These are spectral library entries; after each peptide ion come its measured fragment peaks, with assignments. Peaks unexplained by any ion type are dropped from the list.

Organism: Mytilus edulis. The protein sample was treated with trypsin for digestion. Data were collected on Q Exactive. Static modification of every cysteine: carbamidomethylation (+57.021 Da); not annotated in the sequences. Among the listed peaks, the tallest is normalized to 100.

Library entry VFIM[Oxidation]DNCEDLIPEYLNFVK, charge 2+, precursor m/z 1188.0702
(219.148 12%) = a2 / (227.102 11%) = int(PE) / (246.181 4%) = y2 / (247.144 19%) = b2 / (261.125 4%) = int(IM[Oxidation])
(360.228 5%) = b3 / (376.152 4%) = int(IM[Oxidation]D) / (377.111 4%) = int(M[Oxidation]DN) / (390.165 17%) = int(PEY) / (393.247 4%) = y3
(408.195 4%) = int(FIM[Oxidation]) / (503.247 11%) = int(IPEY) / (507.292 19%) = y4 / (617.290 10%) = int(PEYLN) / (620.375 12%) = y5
(764.357 12%) = int(PEYLNF) / (783.438 14%) = y6 / (992.498 4%) = y8-NH3 / (1009.534 100%) = y8 / (1122.625 15%) = y9
(1140.437 12%) = b9 / (1350.727 10%) = y11 / (1479.765 9%) = y12 / (1868.886 5%) = y15
Confidence in the match: 99%

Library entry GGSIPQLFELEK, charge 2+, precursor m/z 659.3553
(101.071 6%) = imm. Q / (102.055 15%) = imm. E / (120.081 40%) = imm. F / (129.102 25%) = y1-H2O / (130.086 6%) = y1-NH3
(147.112 12%) = y1 / (184.071 11%) = b3-H2O / (202.082 44%) = b3 / (297.156 6%) = b4-H2O / (339.203 13%) = int(IPQ)
(390.200 5%) = int(LFE) / (502.273 20%) = y8++ / (615.309 6%) = int(PQLFE) / (665.345 15%) = y5 / (728.393 11%) = int(PQLFEL)
(778.431 16%) = y6 / (906.482 5%) = y7 / (1003.533 100%) = y8
Confidence in the match: 99%

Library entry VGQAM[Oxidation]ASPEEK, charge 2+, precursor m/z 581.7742
(84.045 29%) = imm. E-H2O / (84.081 26%) = imm. K-NH3 / (101.071 63%) = imm. Q / (129.102 74%) = a2 / (130.086 12%) = y1-NH3
(147.113 18%) = y1 / (157.097 25%) = b2 / (186.087 25%) = int(GQ) / (209.092 37%) = int(PE-H2O) / (219.080 12%) = int(AM[Oxidation])
(227.102 14%) = int(PE) / (257.124 16%) = int(GQA) / (257.159 11%) = a3 / (258.144 28%) = y2-H2O / (276.155 34%) = y2
(285.155 32%) = b3 / (356.145 20%) = int(PEE) / (387.187 13%) = y3-H2O / (484.240 11%) = y4-H2O / (494.724 26%) = y9-H2O++
(502.250 100%) = y4 / (589.283 51%) = y5 / (660.318 61%) = y6 / (743.359 28%) = y7-CH4SO / (807.352 37%) = y7
(814.391 47%) = y8-CH4SO / (878.393 44%) = y8 / (999.470 15%) = y10-CH4SO / (1063.465 17%) = y10
Confidence in the match: 99%

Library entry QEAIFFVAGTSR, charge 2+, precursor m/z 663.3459
(101.071 10%) = a1 / (102.055 5%) = imm. E / (120.080 24%) = imm. F / (129.066 5%) = int(AG) / (175.118 11%) = y1
(230.113 14%) = a2 / (240.097 16%) = b2-H2O / (241.080 12%) = b2-NH3 / (245.124 4%) = y2-NH3 / (258.107 23%) = b2
(267.149 5%) = int(FF-CO) / (295.144 7%) = int(FF) / (311.134 24%) = b3-H2O / (312.116 13%) = b3-NH3 / (329.144 32%) = b3
(420.219 12%) = y4 / (424.217 14%) = b4-H2O / (425.201 17%) = b4-NH3 / (491.256 31%) = y5 / (572.270 5%) = b5-NH3
(590.324 37%) = y6 / (654.339 16%) = p-H2O++ / (737.392 60%) = y7 / (884.459 100%) = y8 / (997.543 30%) = y9
(1068.578 46%) = y10 / (1197.614 6%) = y11
Confidence in the match: 99%

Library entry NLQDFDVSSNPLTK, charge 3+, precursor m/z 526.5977
(120.080 89%) = imm. F / (129.102 77%) = y1-H2O / (130.086 26%) = y1-NH3 / (147.112 40%) = y1 / (200.139 68%) = a2
(228.133 35%) = b2 / (248.159 38%) = y2 / (294.180 26%) = int(PLT-H2O) / (312.191 22%) = int(PLT) / (458.296 75%) = y4
(506.184 25%) = int(QDFD) / (572.335 28%) = y5 / (659.371 43%) = y6 / (746.402 100%) = y7
Confidence in the match: 99%

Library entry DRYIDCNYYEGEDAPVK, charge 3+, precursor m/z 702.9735
(147.113 33%) = y1 / (169.133 20%) = int(PV-CO) / (187.071 10%) = int(EG) / (197.128 17%) = int(PV) / (272.135 10%) = b2
(302.096 9%) = int(GED) / (343.233 75%) = y3 / (414.269 41%) = y4 / (520.289 9%) = a4 / (529.296 21%) = y5
(548.280 43%) = b4 / (550.727 9%) = b8++ / (663.309 72%) = b5 / (715.360 64%) = y7 / (823.339 26%) = b6
(826.383 20%) = y8-H2O / (844.400 82%) = y8 / (909.390 21%) = y15-H2O++ / (937.379 100%) = b7 / (1007.457 63%) = y9
(1072.442 46%) = a8 / (1100.435 44%) = b8
Confidence in the match: 98%